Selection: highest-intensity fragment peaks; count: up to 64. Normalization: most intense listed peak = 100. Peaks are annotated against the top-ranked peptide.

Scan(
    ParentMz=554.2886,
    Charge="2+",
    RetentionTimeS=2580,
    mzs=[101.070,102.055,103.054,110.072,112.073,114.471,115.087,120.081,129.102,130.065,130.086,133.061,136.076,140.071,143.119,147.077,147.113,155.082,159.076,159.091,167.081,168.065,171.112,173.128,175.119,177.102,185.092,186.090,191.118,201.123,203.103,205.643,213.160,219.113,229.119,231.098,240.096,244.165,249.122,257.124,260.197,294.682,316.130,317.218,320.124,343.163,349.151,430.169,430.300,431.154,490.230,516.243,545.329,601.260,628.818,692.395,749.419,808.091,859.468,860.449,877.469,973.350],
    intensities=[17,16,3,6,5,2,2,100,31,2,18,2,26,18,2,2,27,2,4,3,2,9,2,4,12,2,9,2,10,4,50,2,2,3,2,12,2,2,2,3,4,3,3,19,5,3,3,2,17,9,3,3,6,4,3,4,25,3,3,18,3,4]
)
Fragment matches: 147.113 -> y1, 260.197 -> y2, 317.218 -> y3, 430.300 -> y4, 545.329 -> y5, 692.395 -> y6, 749.419 -> y7, 877.469 -> y8, 231.098 -> b2, 129.102 -> y1-H2O, 130.086 -> y1-NH3, 859.468 -> y8-H2O, 860.449 -> y8-NH3, 203.103 -> a2, 143.119 -> internal LG-CO, 171.112 -> internal LG, 201.123 -> internal DL-CO, 229.119 -> internal DL, 320.124 -> internal GFD, 101.070 -> imm Q, 102.055 -> imm E, 120.081 -> imm F
Best candidate: TEQGFDLGLK (confident)
Modified residues: none
Formula: C49H78N12O17
From protein: Zinc metalloprotease (TPE_2150, S6A8Y2)

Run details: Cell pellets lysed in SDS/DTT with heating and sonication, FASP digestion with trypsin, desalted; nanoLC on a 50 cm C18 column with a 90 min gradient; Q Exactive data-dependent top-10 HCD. Experimental condition: organism: Treponema pedis; material: cell pellet. The peptides result from digestion with trypsin. Tandem mass spectra were obtained on Q Exactive.